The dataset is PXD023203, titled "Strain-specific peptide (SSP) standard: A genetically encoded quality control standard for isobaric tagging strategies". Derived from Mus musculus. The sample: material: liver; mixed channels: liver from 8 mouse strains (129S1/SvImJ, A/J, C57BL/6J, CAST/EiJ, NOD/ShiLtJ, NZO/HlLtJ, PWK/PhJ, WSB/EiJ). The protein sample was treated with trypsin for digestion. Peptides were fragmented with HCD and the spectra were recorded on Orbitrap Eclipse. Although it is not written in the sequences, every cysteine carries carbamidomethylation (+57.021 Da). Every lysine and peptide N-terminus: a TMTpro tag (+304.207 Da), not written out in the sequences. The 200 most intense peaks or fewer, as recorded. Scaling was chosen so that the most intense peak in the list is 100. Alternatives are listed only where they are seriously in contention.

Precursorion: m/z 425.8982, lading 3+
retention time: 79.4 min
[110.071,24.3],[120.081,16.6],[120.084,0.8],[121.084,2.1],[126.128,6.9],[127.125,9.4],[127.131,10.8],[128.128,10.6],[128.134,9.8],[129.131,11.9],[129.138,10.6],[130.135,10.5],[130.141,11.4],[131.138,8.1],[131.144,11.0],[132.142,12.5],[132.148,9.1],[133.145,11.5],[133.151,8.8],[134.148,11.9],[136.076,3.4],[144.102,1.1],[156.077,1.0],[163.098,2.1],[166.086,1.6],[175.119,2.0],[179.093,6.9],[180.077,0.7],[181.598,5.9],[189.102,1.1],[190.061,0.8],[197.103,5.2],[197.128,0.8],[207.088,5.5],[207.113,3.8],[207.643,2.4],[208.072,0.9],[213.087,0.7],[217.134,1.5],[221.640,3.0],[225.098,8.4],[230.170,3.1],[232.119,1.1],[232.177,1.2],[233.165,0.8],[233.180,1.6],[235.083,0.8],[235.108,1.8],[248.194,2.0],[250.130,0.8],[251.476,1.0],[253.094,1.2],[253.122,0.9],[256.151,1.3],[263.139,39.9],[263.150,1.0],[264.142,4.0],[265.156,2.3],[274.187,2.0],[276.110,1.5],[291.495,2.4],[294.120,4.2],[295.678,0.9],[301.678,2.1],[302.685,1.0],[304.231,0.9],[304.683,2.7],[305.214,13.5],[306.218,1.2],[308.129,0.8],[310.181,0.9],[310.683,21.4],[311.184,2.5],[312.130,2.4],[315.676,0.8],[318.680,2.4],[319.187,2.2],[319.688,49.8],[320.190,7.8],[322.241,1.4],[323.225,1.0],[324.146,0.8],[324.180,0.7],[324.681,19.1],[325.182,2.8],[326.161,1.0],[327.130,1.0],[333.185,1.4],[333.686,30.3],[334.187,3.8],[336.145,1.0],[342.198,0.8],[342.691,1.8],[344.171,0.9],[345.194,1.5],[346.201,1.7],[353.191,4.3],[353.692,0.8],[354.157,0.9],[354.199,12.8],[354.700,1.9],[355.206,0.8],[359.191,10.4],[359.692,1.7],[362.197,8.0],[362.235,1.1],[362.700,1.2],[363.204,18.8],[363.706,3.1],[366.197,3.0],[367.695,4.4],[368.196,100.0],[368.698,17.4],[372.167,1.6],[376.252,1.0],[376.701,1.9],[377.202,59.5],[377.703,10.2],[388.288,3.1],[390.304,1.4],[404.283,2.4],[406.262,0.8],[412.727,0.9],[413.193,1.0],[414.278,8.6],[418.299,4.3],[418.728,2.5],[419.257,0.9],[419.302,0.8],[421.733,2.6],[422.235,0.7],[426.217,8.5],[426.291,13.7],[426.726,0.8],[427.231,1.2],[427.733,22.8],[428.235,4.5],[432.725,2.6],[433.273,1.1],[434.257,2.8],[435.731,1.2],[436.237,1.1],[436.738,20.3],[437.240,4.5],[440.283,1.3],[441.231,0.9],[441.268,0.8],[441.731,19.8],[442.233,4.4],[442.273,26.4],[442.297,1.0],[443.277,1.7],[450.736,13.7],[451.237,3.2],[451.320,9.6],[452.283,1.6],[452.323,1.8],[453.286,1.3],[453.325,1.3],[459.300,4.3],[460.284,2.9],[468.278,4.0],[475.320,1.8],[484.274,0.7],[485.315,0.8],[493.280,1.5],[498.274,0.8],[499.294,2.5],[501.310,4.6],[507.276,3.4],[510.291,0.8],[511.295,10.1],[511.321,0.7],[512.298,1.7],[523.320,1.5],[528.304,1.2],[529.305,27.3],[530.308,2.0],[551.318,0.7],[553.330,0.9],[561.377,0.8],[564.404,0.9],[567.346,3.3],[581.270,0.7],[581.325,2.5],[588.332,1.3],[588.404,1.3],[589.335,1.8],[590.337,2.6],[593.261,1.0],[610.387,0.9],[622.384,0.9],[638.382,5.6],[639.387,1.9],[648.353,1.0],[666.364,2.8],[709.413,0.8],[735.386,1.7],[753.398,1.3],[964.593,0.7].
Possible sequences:
- HSHSFLPF - 98%
Modified residues: only the fixed ones
Molecular formula: C55[13C]7H87N13[15N]2O14
Error: -0.4 ppm
Bonds covered: 7 of 7
Peptide ends: one end was not made by the enzyme
Order taken from the database: none
Peaks accounted for: 166.09 y(1), 263.14 y(2), 442.27 b(1), 221.64 b(1)^2, 529.31 b(2), 265.16 b(2)^2, 666.36 b(3), 333.69 b(3)^2, 753.40 b(4), 377.20 b(4)^2, 450.74 b(5)^2, 507.28 b(6)^2, 511.30 b(2)-H2O, 256.15 b(2)-H2O^2, 648.35 b(3)-H2O, 324.68 b(3)-H2O^2, 735.39 b(4)-H2O, 368.20 b(4)-H2O^2, 441.73 b(5)-H2O^2, 498.27 b(6)-H2O^2, 414.28 a(1), 501.31 a(2), 197.10 internal SH-CO, 207.09 internal SH-H2O, 207.11 internal SF-CO, 225.10 internal SH, 235.11 internal SF, 294.12 internal SHS-H2O, 312.13 internal SHS, 354.16 internal HSF-H2O, 372.17 internal HSF, 110.07 imm. H, 120.08 imm. F, 305.21 cleaved tag, 126.13 tag reporter, 127.13 tag reporter, 127.13 tag reporter, 128.13 tag reporter, 128.13 tag reporter, 129.13 tag reporter, 129.14 tag reporter, 130.14 tag reporter, 130.14 tag reporter, 131.14 tag reporter, 131.14 tag reporter, 132.14 tag reporter, 132.15 tag reporter, 133.15 tag reporter, 133.15 tag reporter, 134.15 tag reporter, 121.08 imm. F 13C, 264.14 y(2) 13C, 306.22 cleaved tag 13C, 325.18 b(3)-H2O^2 13C, 334.19 b(3)^2 13C, 368.70 b(4)-H2O^2 13C, 377.70 b(4)^2 13C, 442.23 b(5)-H2O^2 13C, 443.28 b(1) 13C, 451.24 b(5)^2 13C, 512.30 b(2)-H2O 13C, 530.31 b(2) 13C